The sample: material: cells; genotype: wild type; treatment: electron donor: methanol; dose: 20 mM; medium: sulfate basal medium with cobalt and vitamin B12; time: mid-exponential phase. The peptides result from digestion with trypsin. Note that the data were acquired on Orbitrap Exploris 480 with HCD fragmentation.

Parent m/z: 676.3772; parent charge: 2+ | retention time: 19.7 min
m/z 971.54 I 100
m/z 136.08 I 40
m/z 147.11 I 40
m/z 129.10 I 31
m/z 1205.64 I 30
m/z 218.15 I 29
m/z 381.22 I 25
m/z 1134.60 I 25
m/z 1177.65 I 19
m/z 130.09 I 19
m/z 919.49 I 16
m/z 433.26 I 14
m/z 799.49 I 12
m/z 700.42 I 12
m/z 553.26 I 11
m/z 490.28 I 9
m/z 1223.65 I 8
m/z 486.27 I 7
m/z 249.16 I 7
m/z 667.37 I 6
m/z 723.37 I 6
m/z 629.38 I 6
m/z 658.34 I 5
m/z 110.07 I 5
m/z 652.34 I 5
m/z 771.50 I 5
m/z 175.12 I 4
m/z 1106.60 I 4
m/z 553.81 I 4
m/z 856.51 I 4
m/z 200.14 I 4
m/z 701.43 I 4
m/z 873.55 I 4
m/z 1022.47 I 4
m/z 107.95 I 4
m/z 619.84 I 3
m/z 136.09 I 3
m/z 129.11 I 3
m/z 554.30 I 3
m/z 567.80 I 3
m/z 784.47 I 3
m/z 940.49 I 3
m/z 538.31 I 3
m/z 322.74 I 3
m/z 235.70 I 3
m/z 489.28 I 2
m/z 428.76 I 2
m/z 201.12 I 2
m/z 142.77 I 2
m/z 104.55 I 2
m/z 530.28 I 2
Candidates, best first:
- IYRPVAVGDYAK 99%
Modified residues: none
Elemental formula: C63H98N16O17
Explained intensity: 86%
Cleavages seen: 10 of 11
Neutral mass: 1350.740 Da
Interpreted peaks: 129.10 y(1)-H2O+, 129.11 immonium R, 130.09 y(1)-NH3+, 136.08 immonium Y, 147.11 y(1)+, 200.14 y(2)-H2O+, 201.12 y(2)-NH3+, 218.15 y(2)+, 249.16 a(2)+, 381.22 y(3)+, 428.76 b(8)++, 433.26 b(3)+, 486.27 b(9)++, 538.31 y(10)++, 553.26 y(5)+, 567.80 b(10)++, 619.84 y(11)++, 629.38 b(5)+, 652.34 y(6)+, 667.37 parent-H2O++, 700.42 b(6)+, 723.37 y(7)+, 771.50 a(7)+, 799.49 b(7)+, 856.51 b(8)+, 919.49 y(9)+, 971.54 b(9)+, 1106.60 a(10)+, 1134.60 b(10)+, 1177.65 a(11)+, 1205.64 b(11)+